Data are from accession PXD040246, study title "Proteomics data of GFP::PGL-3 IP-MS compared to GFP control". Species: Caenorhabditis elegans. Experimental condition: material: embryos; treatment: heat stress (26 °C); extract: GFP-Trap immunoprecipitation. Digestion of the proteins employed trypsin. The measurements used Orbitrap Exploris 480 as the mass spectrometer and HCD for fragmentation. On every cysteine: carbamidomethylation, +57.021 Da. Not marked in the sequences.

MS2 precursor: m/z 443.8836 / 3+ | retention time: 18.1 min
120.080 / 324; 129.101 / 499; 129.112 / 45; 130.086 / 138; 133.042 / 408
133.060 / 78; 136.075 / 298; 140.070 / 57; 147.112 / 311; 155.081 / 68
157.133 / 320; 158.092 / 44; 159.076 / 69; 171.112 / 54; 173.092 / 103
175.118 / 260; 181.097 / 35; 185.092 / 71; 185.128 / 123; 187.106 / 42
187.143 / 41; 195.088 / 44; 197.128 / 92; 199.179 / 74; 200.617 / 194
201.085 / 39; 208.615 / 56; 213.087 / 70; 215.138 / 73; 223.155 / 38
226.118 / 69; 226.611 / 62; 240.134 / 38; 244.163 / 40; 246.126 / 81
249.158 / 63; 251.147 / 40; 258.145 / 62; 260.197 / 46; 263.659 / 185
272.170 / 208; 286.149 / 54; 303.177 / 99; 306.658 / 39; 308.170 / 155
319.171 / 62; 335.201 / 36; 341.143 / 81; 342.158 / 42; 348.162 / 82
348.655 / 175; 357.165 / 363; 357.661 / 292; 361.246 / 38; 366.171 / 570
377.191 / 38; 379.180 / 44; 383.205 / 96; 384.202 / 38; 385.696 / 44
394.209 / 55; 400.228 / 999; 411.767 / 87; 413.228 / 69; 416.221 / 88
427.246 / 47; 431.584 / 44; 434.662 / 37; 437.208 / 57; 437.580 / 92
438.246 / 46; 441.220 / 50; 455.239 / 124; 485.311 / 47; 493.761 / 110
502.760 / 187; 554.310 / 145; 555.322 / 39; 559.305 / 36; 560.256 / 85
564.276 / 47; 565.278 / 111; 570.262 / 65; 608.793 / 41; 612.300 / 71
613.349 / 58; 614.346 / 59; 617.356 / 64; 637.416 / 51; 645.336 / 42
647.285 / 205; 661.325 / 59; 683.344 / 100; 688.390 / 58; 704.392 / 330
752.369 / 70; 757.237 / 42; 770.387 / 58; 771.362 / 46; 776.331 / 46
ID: IGHFVESCPQR
Confidence in the match: 99%
Runners-up: none found
Formula: C57H88N18O17S | Calculated monoisotopic mass: 1328.6296 Da | Mass error: -0.4 ppm | Matched intensity: 33% | Backbone bonds with an ion: 9 of 10 | Source protein: 4Fe-4S ferredoxin-type domain-containing protein (cid-1, Q09409) | Observed mass: 1328.629 Da | Order taken from the database: I1-G2
Peak labels: {"y1": 175.118, "y2": 303.177, "y3": 400.228, "y3^2+": 200.617, "y4": 560.256, "y5": 647.285, "y6": 776.331, "b2": 171.112, "b3": 308.170, "b4": 455.239, "b5": 554.310, "b6": 683.344, "b7": 770.387, "b7^2+": 385.696, "y1-17": 158.092, "y2-17": 286.149, "y3-17": 383.205, "b7-18": 752.369, "a4": 427.246, "HFV internal": 384.202, "GHFV internal": 441.220, "imm(F)": 120.080, "imm(R)": 129.112, "imm(C(cam))": 133.042}